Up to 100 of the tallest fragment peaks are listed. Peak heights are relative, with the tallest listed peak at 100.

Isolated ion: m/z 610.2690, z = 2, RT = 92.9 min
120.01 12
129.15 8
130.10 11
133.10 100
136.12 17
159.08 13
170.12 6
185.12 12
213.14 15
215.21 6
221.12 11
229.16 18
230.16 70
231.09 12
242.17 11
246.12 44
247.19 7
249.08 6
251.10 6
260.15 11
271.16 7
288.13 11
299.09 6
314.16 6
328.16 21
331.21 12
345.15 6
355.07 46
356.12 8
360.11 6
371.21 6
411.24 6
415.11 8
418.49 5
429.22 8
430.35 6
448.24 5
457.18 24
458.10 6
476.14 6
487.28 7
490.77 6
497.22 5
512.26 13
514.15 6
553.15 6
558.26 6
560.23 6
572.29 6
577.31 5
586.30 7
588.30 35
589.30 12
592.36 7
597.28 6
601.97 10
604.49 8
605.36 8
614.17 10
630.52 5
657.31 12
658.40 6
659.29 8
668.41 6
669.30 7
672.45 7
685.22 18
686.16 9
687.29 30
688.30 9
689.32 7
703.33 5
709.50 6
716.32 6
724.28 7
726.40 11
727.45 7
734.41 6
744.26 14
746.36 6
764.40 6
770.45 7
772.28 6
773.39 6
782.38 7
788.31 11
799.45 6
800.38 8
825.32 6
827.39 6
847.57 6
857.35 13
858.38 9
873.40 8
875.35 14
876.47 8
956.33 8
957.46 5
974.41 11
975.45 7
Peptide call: WTPDDEMVLN (0.99)
Modified residues: none; Formula: C53H78N12O19S; Theoretical neutral mass: 1218.5227 Da; Explained intensity: 33%; Bond coverage: 6 of 9; Observed mass: 1218.523 Da; Cleavage: one end was not made by the enzyme
Assignments: 133.10 (y1) | 229.16 (y2-NH3) | 246.12 (y2) | 260.15 (a2) | 288.13 (b2) | 328.16 (y3-NH3) | 345.15 (y3) | 588.30 (y5-NH3) | 589.30 (y5-NH3 M+1) | 597.28 (b5-H2O) | 605.36 (y5) | 703.33 (y6-NH3) | 716.32 (a6) | 744.26 (b6) | 857.35 (b7-H2O) | 858.38 (b7-H2O M+1) | 875.35 (b7) | 876.47 (b7 M+1) | 956.33 (b8-H2O) | 957.46 (b8-H2O M+1) | 974.41 (b8) | 975.45 (b8 M+1)

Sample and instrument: Protease for the digest: trypsin. Mass spectrometer: Orbitrap Fusion. Fragmentation method: HCD. Expect fragment mass errors of up to 0.5 m/z.